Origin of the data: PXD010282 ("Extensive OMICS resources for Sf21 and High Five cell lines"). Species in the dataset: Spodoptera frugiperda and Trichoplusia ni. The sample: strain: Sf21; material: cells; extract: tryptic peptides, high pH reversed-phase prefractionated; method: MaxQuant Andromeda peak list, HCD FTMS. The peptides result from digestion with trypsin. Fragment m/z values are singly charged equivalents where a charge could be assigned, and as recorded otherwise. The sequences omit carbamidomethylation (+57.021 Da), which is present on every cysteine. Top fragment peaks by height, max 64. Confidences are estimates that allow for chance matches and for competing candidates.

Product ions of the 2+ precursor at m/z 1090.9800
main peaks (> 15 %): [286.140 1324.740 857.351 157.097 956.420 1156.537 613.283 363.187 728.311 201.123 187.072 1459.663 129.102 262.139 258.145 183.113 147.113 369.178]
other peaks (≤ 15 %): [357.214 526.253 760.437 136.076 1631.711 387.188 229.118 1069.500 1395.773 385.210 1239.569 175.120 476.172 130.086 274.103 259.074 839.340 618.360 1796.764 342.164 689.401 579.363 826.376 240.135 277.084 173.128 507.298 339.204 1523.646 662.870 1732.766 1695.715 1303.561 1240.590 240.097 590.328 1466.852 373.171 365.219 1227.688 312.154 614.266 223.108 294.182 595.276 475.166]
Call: VGEVTGDGYM(ox)SLVEDSYTDK [0.99]
Modified residues: oxidation on M10
Precursor mass error: -0.6 ppm
Share of listed intensity explained: 72%
Bond coverage: 16 of 19
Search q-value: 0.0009
Termini: one end was not made by the enzyme
Interpreted peaks:
mz,ion
129.102,a2
130.086,y1-NH3
136.076,Imm-Y
147.113,y1
157.097,b2
173.128,int(VT-CO)
183.113,int(VT-H2O)
187.072,int(GE)
201.123,int(VT)
229.118,int(EV)
258.145,a3
262.139,y2
274.103,int(TGD)
286.140,b3
357.214,a4
363.187,y3
373.171,int(VTGD)
385.210,b4
387.188,int(GEVT)
526.253,y4
595.276,y5-H2O
613.283,y5
728.311,y6
839.340,y7-H2O
857.351,y7
956.420,y8
1069.500,y9
1156.537,y10
1239.569,y11-CH4SO
1303.561,y11
1459.663,y13-CH4SO
1523.646,y13
1631.711,y15-CH4SO
1695.715,y15
1796.764,y16